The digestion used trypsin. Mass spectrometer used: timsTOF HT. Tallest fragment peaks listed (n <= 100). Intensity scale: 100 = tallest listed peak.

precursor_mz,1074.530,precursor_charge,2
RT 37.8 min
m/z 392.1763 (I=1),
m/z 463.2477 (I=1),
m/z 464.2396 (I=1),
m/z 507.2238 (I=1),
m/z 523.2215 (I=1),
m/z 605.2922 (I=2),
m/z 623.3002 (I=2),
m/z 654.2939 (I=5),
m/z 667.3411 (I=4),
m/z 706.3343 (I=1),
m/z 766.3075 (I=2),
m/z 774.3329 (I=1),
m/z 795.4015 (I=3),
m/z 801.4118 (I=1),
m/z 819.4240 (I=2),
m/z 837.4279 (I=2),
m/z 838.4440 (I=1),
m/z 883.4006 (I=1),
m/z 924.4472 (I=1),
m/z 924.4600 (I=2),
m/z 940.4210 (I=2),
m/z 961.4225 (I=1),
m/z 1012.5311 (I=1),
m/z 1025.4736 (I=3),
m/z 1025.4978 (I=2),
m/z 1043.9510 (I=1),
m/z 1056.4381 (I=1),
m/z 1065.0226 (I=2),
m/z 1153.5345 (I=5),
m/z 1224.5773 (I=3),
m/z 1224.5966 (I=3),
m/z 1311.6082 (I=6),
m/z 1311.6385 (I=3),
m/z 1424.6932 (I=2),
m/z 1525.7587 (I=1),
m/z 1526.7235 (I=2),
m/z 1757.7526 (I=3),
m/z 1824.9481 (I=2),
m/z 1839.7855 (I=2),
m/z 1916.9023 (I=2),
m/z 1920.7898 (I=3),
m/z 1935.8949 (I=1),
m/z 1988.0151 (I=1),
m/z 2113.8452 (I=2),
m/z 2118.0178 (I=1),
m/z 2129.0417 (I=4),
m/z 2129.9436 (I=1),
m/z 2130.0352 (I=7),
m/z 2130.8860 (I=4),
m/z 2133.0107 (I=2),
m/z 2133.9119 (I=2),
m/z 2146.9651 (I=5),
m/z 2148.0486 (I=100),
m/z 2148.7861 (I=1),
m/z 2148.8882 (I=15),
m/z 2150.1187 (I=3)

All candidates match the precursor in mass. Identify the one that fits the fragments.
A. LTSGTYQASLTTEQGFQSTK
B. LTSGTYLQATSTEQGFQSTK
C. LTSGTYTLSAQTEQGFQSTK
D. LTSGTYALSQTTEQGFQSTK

The answer is C. Count the b and y ions that match: 8 for A, 8 for B, 14 for C and 8 for D.

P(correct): 99%
Fragment matches: [(463.25, "y4"), (605.29, "b6-H2O"), (623.30, "b6"), (667.34, "y6"), (706.33, "b7-H2O"), (795.40, "y7"), (819.42, "b8-H2O"), (837.43, "b8"), (924.45, "y8"), (924.46, "b9"), (1025.50, "y9"), (1153.53, "y10"), (1224.58, "y11"), (1224.60, "b12"), (1311.61, "y12"), (1424.69, "y13"), (1525.76, "y14"), (1916.90, "y18-NH3")]